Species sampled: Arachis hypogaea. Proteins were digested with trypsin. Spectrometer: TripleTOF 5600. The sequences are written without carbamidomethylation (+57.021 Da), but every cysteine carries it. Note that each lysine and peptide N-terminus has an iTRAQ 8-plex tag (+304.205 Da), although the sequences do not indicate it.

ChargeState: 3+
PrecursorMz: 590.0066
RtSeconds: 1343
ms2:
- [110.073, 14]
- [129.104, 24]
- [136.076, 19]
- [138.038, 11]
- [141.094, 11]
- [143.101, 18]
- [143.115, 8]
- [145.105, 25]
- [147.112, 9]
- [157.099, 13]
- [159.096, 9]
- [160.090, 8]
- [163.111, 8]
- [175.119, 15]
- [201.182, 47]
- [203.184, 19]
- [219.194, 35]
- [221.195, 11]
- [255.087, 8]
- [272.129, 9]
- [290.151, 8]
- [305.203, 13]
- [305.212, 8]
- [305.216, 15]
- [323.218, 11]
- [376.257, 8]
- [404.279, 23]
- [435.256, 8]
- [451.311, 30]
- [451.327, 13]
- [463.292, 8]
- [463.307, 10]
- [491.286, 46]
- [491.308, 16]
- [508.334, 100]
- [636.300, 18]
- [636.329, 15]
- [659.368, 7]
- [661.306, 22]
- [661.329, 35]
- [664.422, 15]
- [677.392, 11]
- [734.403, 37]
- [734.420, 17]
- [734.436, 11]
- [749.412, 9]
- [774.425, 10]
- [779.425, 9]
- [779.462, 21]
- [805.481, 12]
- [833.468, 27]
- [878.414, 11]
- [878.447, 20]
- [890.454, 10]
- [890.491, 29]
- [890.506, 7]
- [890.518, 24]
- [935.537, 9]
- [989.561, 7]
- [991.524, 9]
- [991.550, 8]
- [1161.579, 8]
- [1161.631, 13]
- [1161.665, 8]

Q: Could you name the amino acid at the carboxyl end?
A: The residue is lysine (K).

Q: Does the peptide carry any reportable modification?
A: No, none.

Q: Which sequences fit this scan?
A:
1. WVSGVGVDGVGK (prob. 0.99)

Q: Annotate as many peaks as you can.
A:
451.31	y_1
508.33	y_2
664.42	y_4
779.46	y_5
935.54	y_7
491.29	b_1
677.39	b_3
734.42	b_4
833.47	b_5
890.51	b_6
989.56	b_7
1161.63	b_9
491.31	y_2-NH3
659.37	b_3-H2O
463.29	a_1
805.48	a_5
305.21	tag ion

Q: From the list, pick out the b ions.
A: b1, b3, b4, b5, b6, b7 and b9.

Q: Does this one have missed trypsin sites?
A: There are none.

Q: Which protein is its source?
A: Ribulose bisphosphate carboxylase/oxygenase activase, chloroplastic (Ahy_B07g087748, A0A444YCV9), residues 401 to 412.